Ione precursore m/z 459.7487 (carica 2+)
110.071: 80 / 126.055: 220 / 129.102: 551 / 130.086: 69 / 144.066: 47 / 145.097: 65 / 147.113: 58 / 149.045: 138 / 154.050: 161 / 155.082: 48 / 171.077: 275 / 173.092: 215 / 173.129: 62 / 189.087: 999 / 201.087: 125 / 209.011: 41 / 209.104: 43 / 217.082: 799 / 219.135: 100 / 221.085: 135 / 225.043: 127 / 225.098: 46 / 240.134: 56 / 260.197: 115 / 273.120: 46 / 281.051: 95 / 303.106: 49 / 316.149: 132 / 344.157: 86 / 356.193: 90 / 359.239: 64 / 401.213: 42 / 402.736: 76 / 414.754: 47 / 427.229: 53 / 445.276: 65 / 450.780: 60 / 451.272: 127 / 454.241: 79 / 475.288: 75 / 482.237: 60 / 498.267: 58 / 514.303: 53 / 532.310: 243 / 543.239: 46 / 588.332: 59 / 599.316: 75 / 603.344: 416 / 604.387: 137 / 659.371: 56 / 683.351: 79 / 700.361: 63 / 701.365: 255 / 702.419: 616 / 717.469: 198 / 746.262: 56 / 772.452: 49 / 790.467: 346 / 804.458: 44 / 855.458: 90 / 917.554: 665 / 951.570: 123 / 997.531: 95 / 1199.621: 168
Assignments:
- 189.087: a2
- 217.082: b2
- 260.197: y2
- 273.120: int(SGQ)
- 316.149: b3
- 344.157: int(ASGQ)
- 401.213: int(SGQK)
- 445.276: y4
- 514.303: y5-H2O
- 532.310: y5
- 603.344: y6
- 702.419: y7
Peptide: SEVASGQKI
Confidence: 0.99
Modified residues: none | Molecular formula: C38H67N11O15 | Error: +1.1 ppm | Intensity explained: 37% | Protein match: Centrosomal protein of 120 kDa (CEP120, Q8N960) | Taxon: Homo sapiens
Another precursor seems to contribute: SETTAAHSL, 2+, precursor 458.72. Ions: y2 219.135, y3 356.193, y4 427.229, y5 498.267, y6 599.316, y7 700.361

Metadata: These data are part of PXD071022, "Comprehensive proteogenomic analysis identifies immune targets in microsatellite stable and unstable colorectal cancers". Sample: Homo sapiens. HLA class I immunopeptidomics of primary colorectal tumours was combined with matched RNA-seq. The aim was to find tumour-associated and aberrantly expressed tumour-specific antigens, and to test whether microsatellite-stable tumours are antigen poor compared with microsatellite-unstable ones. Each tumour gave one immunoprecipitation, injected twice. Conditions of this sample: material: primary tumor tissue (sigmoid colon); clinical group: colon adenocarcinoma; extract: HLA class I peptides (W6/32 immunoprecipitation). No digest: the peptides were measured without adding a protease. Which instrument? Orbitrap Ascend.